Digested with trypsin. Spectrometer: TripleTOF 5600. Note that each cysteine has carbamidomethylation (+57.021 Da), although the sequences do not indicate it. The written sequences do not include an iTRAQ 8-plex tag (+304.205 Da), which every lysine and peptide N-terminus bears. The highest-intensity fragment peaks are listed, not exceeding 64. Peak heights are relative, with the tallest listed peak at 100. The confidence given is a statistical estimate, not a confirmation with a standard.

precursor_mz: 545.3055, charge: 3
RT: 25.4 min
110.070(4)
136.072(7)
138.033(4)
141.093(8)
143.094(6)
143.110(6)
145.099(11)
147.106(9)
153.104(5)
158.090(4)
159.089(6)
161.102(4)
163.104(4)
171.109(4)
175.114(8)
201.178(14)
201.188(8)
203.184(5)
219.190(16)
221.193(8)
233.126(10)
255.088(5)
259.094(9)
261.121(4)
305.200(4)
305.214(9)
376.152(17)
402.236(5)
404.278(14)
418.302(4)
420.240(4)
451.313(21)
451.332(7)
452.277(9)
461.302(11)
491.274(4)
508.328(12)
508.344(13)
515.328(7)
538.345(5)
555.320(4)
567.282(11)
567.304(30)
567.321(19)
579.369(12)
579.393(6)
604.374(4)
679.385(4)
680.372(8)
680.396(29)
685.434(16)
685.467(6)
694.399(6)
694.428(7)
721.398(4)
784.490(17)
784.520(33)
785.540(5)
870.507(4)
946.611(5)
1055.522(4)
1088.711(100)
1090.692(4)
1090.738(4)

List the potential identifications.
{"FDLPYDAGK": "confident, 99%"}

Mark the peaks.
451.313 is y1 | 508.344 is y2 | 579.369 is y3 | 694.399 is y4 | 452.277 is b1 | 567.304 is b2 | 680.396 is b3 | 1055.522 is b6 | 420.240 is y5-18^2

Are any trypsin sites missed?
The peptide contains none.

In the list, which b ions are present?
b1, b2, b3 and b6.